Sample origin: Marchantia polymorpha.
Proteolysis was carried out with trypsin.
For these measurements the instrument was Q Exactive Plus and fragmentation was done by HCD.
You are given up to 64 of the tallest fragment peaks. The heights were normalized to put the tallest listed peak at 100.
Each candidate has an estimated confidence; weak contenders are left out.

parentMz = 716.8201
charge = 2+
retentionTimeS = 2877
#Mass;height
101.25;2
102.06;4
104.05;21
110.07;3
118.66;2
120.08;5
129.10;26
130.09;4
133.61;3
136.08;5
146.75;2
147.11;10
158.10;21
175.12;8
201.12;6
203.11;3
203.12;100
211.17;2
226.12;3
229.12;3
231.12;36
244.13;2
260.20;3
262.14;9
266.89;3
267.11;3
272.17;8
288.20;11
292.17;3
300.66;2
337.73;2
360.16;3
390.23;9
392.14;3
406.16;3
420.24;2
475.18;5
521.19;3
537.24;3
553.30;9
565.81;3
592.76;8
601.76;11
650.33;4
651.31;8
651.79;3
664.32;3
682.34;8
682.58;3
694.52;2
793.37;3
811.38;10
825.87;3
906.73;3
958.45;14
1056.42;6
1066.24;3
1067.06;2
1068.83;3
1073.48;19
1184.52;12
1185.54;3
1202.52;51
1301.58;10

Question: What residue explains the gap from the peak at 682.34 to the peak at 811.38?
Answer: The match is glutamate (E): gap 129.04, residue mass 129.04.

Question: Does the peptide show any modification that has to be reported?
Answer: No modification to report.

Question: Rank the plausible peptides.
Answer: MVEDFEEYKDK (secure)

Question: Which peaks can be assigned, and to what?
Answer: 102.06 (imm. E); 104.05 (imm. M); 120.08 (imm. F); 129.10 (y1-H2O); 130.09 (y1-NH3); 136.08 (imm. Y); 147.11 (y1); 201.12 (VE-CO internal); 203.12 (a2); 229.12 (VE internal); 231.12 (b2); 244.13 (y2-H2O); 262.14 (y2); 292.17 (YK internal); 360.16 (b3); 390.23 (y3); 392.14 (EDF internal); 406.16 (FEE internal); 475.18 (b4); 521.19 (EDFE internal); 537.24 (y8 2+); 553.30 (y4); 592.76 (y9-H2O 2+); 601.76 (y9 2+); 664.32 (y5-H2O); 682.34 (y5); 793.37 (y6-H2O); 811.38 (y6); 958.45 (y7); 1073.48 (y8); 1184.52 (y9-H2O); 1202.52 (y9); 1301.58 (y10)

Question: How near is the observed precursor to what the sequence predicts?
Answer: The mass error is +2.0 ppm, as the calculated m/z is 716.8187.

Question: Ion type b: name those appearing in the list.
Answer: b2, b3 and b4.